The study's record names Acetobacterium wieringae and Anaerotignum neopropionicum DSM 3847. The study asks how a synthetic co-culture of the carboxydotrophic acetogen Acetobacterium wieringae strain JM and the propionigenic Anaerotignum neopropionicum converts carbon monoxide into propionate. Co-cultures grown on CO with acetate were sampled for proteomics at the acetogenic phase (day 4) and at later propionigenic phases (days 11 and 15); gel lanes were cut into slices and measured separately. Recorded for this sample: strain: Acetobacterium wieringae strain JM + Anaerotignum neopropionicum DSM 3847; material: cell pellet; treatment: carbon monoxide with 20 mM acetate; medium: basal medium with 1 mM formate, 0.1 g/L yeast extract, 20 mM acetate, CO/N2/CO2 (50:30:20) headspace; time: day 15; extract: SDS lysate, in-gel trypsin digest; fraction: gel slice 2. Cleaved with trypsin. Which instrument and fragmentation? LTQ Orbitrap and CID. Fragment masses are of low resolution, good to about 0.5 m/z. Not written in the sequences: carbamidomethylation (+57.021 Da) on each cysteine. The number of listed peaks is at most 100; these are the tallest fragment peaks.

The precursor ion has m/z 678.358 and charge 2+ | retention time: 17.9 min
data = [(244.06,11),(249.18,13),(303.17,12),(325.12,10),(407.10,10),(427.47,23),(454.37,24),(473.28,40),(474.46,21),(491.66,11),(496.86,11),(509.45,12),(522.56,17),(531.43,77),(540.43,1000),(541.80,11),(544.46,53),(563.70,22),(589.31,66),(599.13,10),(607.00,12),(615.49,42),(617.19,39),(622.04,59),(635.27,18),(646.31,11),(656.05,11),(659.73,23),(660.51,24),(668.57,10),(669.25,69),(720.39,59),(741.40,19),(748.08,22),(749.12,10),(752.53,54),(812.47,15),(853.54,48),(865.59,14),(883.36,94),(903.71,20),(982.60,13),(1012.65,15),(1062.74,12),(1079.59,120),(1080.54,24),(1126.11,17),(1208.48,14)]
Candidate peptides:
#1 IYPETHAAGIGAR [99%]
Share of listed intensity explained: 70% | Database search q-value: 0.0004 | Protein: R-phenyllactate dehydratase subunit alpha (fldB, A0A136WE19) | Location: 54-66 | Protein's organism: Anaerotignum neopropionicum | Specificity: one end was not made by the enzyme
What each peak is: 540.43 = y11++, 1079.59 = y11, 883.36 = b8, 531.43 = y11-H2O++, 622.04 = y12++, 752.53 = y8, 544.46 = y6, 853.54 = y9, 615.49 = y7, 473.28 = y5, 1080.54 = y11 M+1, 427.47 = y9++